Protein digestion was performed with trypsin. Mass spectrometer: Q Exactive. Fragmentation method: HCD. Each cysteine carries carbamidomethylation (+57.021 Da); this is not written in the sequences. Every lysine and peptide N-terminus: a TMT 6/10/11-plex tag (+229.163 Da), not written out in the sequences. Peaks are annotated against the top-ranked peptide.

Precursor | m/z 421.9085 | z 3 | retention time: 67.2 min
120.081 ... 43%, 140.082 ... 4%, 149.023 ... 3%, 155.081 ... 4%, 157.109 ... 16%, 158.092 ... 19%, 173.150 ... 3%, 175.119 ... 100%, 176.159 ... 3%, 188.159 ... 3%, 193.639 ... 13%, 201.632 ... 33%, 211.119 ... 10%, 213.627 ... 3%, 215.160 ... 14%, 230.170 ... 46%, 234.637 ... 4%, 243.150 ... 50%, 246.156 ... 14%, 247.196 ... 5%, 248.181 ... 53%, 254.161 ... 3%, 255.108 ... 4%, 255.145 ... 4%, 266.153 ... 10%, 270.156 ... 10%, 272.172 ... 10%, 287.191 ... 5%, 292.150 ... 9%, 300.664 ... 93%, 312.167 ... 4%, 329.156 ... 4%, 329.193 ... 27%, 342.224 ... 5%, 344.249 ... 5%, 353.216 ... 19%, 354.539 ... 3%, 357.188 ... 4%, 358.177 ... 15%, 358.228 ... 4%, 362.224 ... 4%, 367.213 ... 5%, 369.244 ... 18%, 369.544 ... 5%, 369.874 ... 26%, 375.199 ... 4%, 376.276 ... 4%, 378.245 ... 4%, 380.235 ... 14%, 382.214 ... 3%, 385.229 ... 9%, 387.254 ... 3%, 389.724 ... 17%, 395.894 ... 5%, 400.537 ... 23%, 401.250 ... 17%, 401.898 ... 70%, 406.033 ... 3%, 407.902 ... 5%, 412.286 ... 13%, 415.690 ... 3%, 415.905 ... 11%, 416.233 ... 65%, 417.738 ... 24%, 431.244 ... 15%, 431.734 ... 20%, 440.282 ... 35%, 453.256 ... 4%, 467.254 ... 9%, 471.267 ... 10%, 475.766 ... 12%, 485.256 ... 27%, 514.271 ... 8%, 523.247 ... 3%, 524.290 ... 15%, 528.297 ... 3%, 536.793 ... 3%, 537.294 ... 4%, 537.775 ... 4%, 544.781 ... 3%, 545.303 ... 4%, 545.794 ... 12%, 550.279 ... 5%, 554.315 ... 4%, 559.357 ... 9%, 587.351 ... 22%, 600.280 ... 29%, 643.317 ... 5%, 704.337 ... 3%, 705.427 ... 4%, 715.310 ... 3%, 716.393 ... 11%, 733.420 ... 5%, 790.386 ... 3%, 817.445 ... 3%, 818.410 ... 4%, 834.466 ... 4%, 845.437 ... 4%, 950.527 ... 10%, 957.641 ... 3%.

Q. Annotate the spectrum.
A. y1 = 175.119; p-NH3+++ = 416.233; tag ion = 230.170; imm. F = 120.081; b2-NH3 = 440.282; y3++ = 201.632; b3-NH3 = 587.351; b5++ = 431.734; y1-NH3 = 158.092; y1-H2O = 157.109; b1++ = 193.639; p-H2O+++ = 415.905; b4-NH3 = 716.393; y4++ = 266.153; b6++ = 467.254; y3-NH3 = 385.229; y4-NH3 = 514.271; y5-NH3 = 643.317; b4 = 733.420; b4++ = 367.213; b7++ = 545.303; b5-NH3 = 845.437; a4 = 705.427; b7-NH3++ iso1 = 537.294; int. EAR = 357.188; y6-NH3 = 790.386; b7-NH3++ = 536.793

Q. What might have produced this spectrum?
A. RAFEEARR (95%)

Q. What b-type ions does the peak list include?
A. b1, b4, b5, b6 and b7.

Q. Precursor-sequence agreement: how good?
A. From the calculated m/z, 421.9088, an error of -0.8 ppm follows.

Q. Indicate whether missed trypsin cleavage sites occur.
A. Missed after R1 and R7; count 2.

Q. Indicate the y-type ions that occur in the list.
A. y1, y3 and y4.